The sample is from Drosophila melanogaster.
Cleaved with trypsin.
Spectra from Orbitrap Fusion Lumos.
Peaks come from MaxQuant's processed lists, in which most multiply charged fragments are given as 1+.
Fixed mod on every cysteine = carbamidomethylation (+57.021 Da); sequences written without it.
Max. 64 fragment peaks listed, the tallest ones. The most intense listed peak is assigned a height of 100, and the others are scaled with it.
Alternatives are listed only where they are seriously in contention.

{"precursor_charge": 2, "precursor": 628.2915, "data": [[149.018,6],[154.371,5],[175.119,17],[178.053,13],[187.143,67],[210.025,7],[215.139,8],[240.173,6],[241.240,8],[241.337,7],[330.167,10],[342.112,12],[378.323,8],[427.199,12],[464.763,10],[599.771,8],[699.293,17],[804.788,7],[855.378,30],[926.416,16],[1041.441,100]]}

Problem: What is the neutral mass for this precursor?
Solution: 1254.568 Da, the result of (m/z minus 1.00728) times 2.

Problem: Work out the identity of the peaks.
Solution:
- 175.119: y1
- 187.143: a2
- 215.139: b2
- 330.167: b3
- 699.293: y5
- 855.378: y7
- 926.416: y8
- 1041.441: y9

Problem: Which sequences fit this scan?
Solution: TIDAGVCNYSR (prob. 99%)

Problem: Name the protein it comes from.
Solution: Fragile X messenger ribonucleoprotein 1 homolog (Fmr1, Q9NFU0), residues 155 to 165 (other genes whose proteins hold it: 1).

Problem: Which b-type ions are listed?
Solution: b2 and b3.

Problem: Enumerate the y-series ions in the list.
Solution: y1, y5, y7, y8 and y9.

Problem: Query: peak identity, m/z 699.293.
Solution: m/z 699.293, ion y5, the last 5 residues (CNYSR), charge 1+.